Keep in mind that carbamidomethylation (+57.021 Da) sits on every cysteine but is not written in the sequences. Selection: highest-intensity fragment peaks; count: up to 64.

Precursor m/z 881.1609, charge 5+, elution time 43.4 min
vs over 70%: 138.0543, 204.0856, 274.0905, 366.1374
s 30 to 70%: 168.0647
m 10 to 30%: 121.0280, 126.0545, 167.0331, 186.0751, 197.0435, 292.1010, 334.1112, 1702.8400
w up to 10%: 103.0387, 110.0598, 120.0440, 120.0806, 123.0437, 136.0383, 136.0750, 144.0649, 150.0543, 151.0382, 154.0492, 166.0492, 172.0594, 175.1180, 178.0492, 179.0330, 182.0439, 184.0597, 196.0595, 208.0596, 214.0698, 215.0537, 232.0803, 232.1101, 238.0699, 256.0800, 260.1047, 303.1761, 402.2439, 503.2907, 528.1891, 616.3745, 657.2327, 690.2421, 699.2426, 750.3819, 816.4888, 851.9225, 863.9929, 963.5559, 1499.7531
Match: CVYN[+2902.0266]FSILTVQR (90%)
Mods: an N-glycan of composition HexNAc6Hex5NeuAc3 on N4; Calculated monoisotopic mass: 4400.7868 Da; Explained intensity: 77%; Backbone bonds with an ion: 8 of 11; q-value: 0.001; Species: Equus caballus; Order taken from the database: C1-V2, Y3-N4, S6-I7
Marked peaks: HexNAc oxonium at 204.0856, NeuAc-H2O oxonium at 274.0905, HexNAc fragment oxonium at 138.0543, HexHexNAc oxonium at 366.1374, HexNAc-2H2O oxonium at 168.0647, HexNAc-H2O oxonium at 186.0751, NeuAc oxonium at 292.1010, Y1 at 1702.8400, Hex2HexNAc oxonium at 528.1891, HexHexNAcNeuAc oxonium at 657.2327, HexNAc fragment oxonium at 144.0649, y_4 at 503.2907, y_5 at 616.3745, Y1 2+ at 851.9225, y_7 at 816.4888, Y0 at 1499.7531, y_3 at 402.2439, y_2 at 303.1761, y_8 at 963.5559, immonium Y at 136.0750, Y0 2+ at 750.3819, y_1 at 175.1180, b_2 at 260.1047, immonium F at 120.0806, a_2 at 232.1101

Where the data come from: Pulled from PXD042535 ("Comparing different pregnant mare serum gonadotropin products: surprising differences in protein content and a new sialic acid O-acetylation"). The biological material was derived from Equus caballus. 50 µg of each product digested by modified FASP (3K MWCO filter, DTT reduction, iodoacetamide alkylation) with trypsin or GluC for 16 h, C18 ZipTip desalting; LC-MS/MS on Q Exactive. Experimental condition: material: pregnant mare serum gonadotropin product; product: company B. Digest: trypsin. Data were collected on Q Exactive.